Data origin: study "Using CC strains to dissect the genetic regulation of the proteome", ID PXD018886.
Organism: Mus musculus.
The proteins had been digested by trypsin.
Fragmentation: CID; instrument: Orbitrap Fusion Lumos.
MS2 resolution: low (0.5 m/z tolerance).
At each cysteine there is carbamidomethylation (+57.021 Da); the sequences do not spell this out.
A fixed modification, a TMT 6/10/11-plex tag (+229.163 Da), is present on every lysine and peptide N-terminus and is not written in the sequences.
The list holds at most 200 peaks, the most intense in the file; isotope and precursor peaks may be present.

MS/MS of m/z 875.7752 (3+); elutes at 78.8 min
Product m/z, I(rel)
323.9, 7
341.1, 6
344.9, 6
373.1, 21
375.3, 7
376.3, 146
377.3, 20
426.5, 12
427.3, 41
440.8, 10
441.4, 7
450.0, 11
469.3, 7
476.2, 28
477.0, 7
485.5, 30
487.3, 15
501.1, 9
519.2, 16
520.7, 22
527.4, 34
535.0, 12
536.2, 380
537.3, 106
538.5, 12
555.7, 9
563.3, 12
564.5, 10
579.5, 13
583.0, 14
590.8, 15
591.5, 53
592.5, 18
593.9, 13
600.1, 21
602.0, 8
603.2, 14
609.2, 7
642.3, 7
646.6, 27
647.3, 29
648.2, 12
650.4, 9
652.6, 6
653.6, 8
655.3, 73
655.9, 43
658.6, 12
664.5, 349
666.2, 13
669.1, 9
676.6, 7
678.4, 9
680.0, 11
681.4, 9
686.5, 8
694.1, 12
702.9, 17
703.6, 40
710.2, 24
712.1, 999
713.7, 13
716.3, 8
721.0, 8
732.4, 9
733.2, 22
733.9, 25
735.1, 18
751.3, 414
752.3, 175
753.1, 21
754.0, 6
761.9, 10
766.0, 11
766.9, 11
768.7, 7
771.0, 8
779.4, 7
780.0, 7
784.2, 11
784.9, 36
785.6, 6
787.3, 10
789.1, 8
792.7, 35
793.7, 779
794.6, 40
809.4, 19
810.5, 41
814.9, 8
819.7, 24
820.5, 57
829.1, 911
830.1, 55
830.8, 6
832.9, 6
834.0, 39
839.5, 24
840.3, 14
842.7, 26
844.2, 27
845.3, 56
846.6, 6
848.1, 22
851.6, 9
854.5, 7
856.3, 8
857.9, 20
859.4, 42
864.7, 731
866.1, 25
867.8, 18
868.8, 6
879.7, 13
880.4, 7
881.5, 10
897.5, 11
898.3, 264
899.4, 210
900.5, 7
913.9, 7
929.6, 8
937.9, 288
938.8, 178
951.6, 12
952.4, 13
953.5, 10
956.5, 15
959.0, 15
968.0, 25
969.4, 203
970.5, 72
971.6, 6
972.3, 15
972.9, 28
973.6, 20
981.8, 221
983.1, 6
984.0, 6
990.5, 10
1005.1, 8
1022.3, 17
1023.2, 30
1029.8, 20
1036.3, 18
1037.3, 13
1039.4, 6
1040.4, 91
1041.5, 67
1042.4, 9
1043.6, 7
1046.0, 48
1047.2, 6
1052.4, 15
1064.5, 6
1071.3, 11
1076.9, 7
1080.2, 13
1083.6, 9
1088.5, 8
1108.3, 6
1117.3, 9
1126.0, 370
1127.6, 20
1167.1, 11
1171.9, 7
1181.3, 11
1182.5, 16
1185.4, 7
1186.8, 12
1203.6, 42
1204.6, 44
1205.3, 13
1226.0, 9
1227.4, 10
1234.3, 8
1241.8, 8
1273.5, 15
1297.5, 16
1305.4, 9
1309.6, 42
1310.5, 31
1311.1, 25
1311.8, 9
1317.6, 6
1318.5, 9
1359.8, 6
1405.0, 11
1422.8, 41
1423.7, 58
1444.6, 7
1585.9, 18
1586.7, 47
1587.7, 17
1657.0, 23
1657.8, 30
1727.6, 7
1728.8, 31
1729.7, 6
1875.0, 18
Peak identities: 536.2 = y2, 664.5 = y3, 751.3 = y4, 898.3 = y5, 969.4 = y6, 1040.4 = y7, 520.7 = y7^2, 1203.6 = y8, 710.2 = b4, 1309.6 = b9, 655.3 = b9^2, 1422.8 = b10, 712.1 = b10^2, 793.7 = b11^2, 829.1 = b12^2, 864.7 = b13^2, 937.9 = b14^2, 981.8 = b15^2, 1126.0 = b17^2, 376.3 = y1 or y4^2, 537.3 = y2 iso1, 752.3 = y4 iso1, 970.5 = y6 iso1, 1041.5 = y7 iso1, 1310.5 = b9 iso1
Peptide candidates: {"GLYM(+15.99)VQDEQLYAAFSQCK": "99%"}
Mods: oxidation on M4 | Formula: C111[13C]8H183N25[15N]2O35S2 | Calculated mass: 2624.3020 Da | Precursor mass error: +0.7 ppm | Explained intensity: 68% | Bond coverage: 10 of 17 | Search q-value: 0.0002 | Organism: Mus musculus